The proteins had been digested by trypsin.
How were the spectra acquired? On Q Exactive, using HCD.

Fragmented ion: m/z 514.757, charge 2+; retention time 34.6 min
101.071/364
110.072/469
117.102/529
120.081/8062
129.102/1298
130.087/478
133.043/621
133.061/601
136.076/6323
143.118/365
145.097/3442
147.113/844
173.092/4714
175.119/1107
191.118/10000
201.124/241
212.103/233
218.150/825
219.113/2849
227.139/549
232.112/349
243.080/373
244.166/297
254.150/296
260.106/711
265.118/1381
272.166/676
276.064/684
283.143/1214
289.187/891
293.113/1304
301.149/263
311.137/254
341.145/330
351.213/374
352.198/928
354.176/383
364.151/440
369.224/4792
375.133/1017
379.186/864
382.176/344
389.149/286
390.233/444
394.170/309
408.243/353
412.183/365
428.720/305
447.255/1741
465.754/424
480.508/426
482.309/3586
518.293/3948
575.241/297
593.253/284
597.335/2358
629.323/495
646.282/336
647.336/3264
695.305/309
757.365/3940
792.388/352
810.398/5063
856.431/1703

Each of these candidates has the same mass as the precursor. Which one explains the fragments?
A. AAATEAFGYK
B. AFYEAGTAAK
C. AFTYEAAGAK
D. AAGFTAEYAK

B; AFYEAGTAAK.

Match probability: 0.99
Ion assignments: 147.113 y1, 218.150 y2, 289.187 y3, 390.233 y4, 447.255 y5, 518.293 y6, 647.336 y7, 810.398 y8, 219.113 b2, 382.176 b3, 129.102 y1-H2O, 130.087 y1-NH3, 201.124 y2-NH3, 629.323 y7-H2O, 792.388 y8-H2O, 191.118 a2, 265.118 internal YE-CO, 283.143 internal FY-CO, 293.113 internal YE, 301.149 internal AGTA, 311.137 internal FY, 364.151 internal YEA, 120.081 imm(F), 136.076 imm(Y)
Apparently also in the isolation window: TAVC(cam)DIPPR, charge 2, m/z 514.76; its peaks: 173.092 b2, 175.119 y1, 369.224 y3, 482.309 y4, 597.335 y5, 757.365 y6, 856.431 y7